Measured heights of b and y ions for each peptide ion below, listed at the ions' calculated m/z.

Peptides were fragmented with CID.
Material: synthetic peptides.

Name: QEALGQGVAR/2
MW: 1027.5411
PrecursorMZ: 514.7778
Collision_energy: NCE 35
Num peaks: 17
175.119 4 y1
246.156 24 y2
258.108 9 b2
329.146 6 b3
345.224 4 y3
350.709 8 y7^2
386.227 11 y8^2
402.246 53 y4
442.230 10 b4
499.251 3 b5
530.305 12 y5
587.326 100 y6
627.310 3 b6
700.410 16 y7
771.447 22 y8
783.400 3 b8
854.437 2 b9

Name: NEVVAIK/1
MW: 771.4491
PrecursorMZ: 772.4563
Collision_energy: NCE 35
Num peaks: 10
244.093 13 b2
260.197 6 y2
331.234 31 y3
343.161 61 b3
430.302 27 y4
442.230 35 b4
513.267 100 b5
529.371 31 y5
626.351 45 b6
658.413 4 y6

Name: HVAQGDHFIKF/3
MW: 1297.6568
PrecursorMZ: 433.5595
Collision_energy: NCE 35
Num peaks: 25
166.086 42 y1
218.619 1 b4^2
237.135 49 b2
277.670 3 y4^2
294.181 16 y2
308.172 3 b3
346.200 27 y5^2
373.172 44 b7^2
403.713 2 y6^2
407.265 13 y3
436.230 2 b4
446.707 100 b8^2
493.252 3 b5
496.253 6 y8^2
503.249 58 b9^2
531.772 64 y9^2
554.334 22 y4
567.296 43 b10^2
581.306 24 y10^2
608.279 31 b6
691.393 5 y5
745.338 8 b7
863.441 7 y7
892.406 7 b8
1005.490 13 b9

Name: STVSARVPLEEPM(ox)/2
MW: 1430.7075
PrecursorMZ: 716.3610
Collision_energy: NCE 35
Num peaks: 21
263.106 49 y2
375.187 2 b4
392.149 9 y3
521.191 5 y4
572.787 2 y10^2
585.312 3 b11^2
602.326 16 b6
622.321 5 y11^2
634.275 7 y5
672.845 5 y12^2
701.394 81 b7
731.328 62 y6
798.447 3 b8
830.396 14 y7
911.531 18 b9
986.498 6 y8
1040.573 54 b10
1057.535 3 y9
1144.567 5 y10
1169.616 100 b11
1266.669 2 b12

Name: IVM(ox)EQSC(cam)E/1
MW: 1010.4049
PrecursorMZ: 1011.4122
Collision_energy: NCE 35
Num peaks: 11
308.091 5 y2
360.195 20 b3
395.123 7 y3
489.238 19 b4
523.182 28 y4
617.296 85 b5
652.224 31 y5
704.328 86 b6
799.260 100 y6
864.359 83 b7
898.328 5 y7

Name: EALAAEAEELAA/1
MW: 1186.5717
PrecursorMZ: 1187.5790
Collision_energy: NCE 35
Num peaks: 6
585.288 2 b6
656.325 3 b7
785.368 7 b8
914.410 30 b9
1027.494 69 b10
1098.531 100 b11

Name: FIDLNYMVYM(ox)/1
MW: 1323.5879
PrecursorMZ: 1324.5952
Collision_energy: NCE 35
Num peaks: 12
428.185 3 y3
489.271 2 b4
559.225 15 y4
603.314 4 b5
722.289 19 y5
766.377 27 b6
836.332 13 y6
897.417 28 b7
949.416 5 y7
996.486 100 b8
1064.443 4 y8
1159.549 73 b9

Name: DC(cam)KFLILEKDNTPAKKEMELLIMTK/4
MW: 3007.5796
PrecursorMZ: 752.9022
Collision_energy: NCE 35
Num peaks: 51
248.160 4 y2
276.065 9 b2
379.201 13 y3
404.160 4 b3
492.285 13 y4
493.250 4 b12^3
551.228 13 b4
574.313 9 b9^2
582.988 4 y15^3
605.369 13 y5
618.341 35 y10^2
621.330 17 y16^3
631.826 17 b10^2
634.677 26 b16^3
664.312 43 b5
677.691 22 b17^3
682.388 26 y11^2
688.848 9 b11^2
707.043 17 y18^3
717.907 9 y12^2
718.453 17 y6
721.371 26 b18^3
739.371 13 b12^2
744.737 22 y19^3
764.385 9 b19^3
766.433 17 y13^2
777.396 22 b6
782.432 35 y20^3
802.080 13 b20^3
816.957 9 y14^2
820.127 30 y21^3
839.775 22 b21^3
847.496 17 y7
873.978 39 y15^2
877.469 30 b22^3
887.464 22 b15^2
890.480 13 b7
911.848 100 y23^3
931.492 65 y16^2
951.511 9 b16^2
954.832 9 b24^3
965.192 4 y24^3
978.536 30 y8
995.539 22 y17^2
1016.033 13 b17^2
1019.523 13 b8
1060.061 9 y18^2
1107.579 35 y9
1116.603 13 y19^2
1147.618 4 b9
1235.674 9 y10

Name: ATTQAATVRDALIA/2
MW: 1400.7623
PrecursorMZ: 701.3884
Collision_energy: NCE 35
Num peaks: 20
203.139 2 y2
316.223 1 y3
473.235 2 b5
508.262 2 b10^2
544.273 12 b6
564.822 5 y11^2
600.323 49 b12^2
615.346 1 y12^2
645.320 1 b7
656.865 100 b13^2
658.388 10 y6
665.870 3 y13^2
744.389 2 b8
757.457 2 y7
858.504 4 y8
900.490 3 b9
929.541 4 y9
1000.579 1 y10
1086.554 7 b11
1199.638 28 b12

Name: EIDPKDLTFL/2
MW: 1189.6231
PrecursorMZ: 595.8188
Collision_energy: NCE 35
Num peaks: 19
243.134 20 b2
279.170 63 y2
292.158 2 b5^2
349.671 2 b6^2
358.161 9 b3
380.218 12 y3
406.213 1 b7^2
417.242 28 y7^2
456.737 1 b8^2
474.755 22 y8^2
493.302 2 y4
530.271 100 b9^2
531.297 12 y9^2
608.329 4 y5
811.420 2 b7
833.477 36 y7
912.467 19 b8
948.504 38 y8
1059.536 7 b9